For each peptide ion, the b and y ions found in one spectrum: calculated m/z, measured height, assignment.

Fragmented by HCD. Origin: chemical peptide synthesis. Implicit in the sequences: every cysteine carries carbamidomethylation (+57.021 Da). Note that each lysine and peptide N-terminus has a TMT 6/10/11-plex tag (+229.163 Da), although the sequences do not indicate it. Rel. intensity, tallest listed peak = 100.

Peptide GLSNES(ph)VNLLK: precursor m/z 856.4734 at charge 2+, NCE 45
376.28 [100%] y1; 287.19 [65%] b1; 400.28 [37%] b2
601.35 [36%] b4; 489.36 [27%] y2; 487.31 [23%] b3
730.39 [20%] b5; 716.49 [14%] y4; 602.44 [10%] y3

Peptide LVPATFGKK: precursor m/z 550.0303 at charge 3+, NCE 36
603.88 [100%] y7^2; 442.32 [43%] b2; 343.25 [41%] b1
653.42 [25%] y8^2; 1206.76 [9%] y7; 376.28 [7%] y1
519.84 [7%] y5^2; 469.32 [5%] y4^2; 395.78 [4%] y3^2
790.56 [4%] y3; 610.41 [3%] b4; 636.91 [3%] b8^2
711.46 [3%] b5; 937.62 [3%] y4; 1038.67 [2%] y5
1109.71 [2%] y6; 367.27 [1%] y2^2; 858.53 [1%] b6

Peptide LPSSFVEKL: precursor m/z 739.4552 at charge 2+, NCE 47
343.25 [100%] b1; 489.36 [33%] y2; 618.40 [19%] y3
614.37 [12%] b4; 717.47 [9%] y4; 761.44 [7%] b5
1135.66 [7%] y8; 527.34 [6%] b3; 440.31 [4%] b2
860.51 [3%] b6; 864.54 [3%] y5; 951.57 [3%] y6
1038.60 [3%] y7; 989.55 [1%] b7

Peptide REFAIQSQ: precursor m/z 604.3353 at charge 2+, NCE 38
487.78 [100%] b6^2; 234.11 [52%] y2; 147.08 [49%] y1
733.42 [41%] b4; 367.21 [40%] b4^2; 846.50 [39%] b5
423.76 [34%] b5^2; 531.30 [30%] b7^2; 974.56 [21%] b6
386.27 [9%] b1; 515.31 [8%] b2; 662.38 [7%] b3
362.17 [5%] y3; 1061.59 [4%] b7

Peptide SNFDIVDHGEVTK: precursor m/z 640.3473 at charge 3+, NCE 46
693.34 [100%] b4; 477.32 [20%] y2; 431.25 [17%] b2
806.42 [17%] b5; 376.28 [16%] y1; 762.46 [16%] y5
1020.52 [15%] b7; 576.39 [11%] y3; 578.31 [10%] b3
317.20 [7%] b1; 705.43 [5%] y4; 905.49 [5%] b6
899.51 [2%] y6; 450.26 [1%] y6^2; 607.80 [1%] b9^2